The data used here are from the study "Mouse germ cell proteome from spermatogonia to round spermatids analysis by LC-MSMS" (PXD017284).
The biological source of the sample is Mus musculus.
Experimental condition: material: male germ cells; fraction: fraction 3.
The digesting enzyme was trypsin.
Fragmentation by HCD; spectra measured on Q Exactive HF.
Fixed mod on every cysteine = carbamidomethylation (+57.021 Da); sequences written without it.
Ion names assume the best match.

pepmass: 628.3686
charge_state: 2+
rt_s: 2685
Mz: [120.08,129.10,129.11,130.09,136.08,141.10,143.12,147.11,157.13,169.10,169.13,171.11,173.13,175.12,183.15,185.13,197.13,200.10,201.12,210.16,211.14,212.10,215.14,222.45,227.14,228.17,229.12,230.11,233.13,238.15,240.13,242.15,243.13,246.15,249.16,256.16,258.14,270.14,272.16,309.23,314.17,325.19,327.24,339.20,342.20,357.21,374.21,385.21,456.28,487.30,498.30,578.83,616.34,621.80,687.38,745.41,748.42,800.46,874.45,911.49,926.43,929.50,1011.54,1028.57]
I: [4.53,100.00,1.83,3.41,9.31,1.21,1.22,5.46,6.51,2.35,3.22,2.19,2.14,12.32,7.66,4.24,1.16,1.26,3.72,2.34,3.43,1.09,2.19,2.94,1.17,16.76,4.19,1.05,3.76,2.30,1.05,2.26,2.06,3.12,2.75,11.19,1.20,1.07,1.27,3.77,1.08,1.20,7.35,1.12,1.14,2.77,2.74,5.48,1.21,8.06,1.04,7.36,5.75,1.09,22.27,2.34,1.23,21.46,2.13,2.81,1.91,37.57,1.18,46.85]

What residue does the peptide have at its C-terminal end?
The residue is arginine (R).

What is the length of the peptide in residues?
It has 11 residues.

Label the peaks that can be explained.
y1+ +R (175.12), y2+ +A (246.15), y3+ +Q (374.21), y4+ +L (487.30), y5+ +E (616.34), y6+ +A (687.38), y7+ +L (800.46), y8+ +E (929.50), y9+ +V (1028.57), y10++ +K (578.83), b2+ +VK (228.17), b3+ +V (327.24), b4+ +E (456.28), y8-H2O+ (911.49), y9-NH3+ (1011.54), b2-H2O+ (210.16), b2-NH3+ (211.14), b3-H2O+ (309.23), internal LA-CO (157.13), internal LA (185.13), internal QA (200.10), internal VE-CO (201.12), internal EL-CO (215.14), internal VE (229.12), internal LQ (242.15), internal EL (243.13), internal ELA (314.17), internal KVE-H2O (339.20), internal VEL (342.20), internal KVE (357.21)

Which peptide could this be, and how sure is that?
- VKVELAELQAR (99%)

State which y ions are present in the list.
y1, y2, y3, y4, y5, y6, y7, y8, y9 and y10.

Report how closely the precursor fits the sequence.
Since the calculated m/z is 628.3721, the error works out to -5.5 ppm.

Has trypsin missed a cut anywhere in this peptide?
The count is 1, after K2.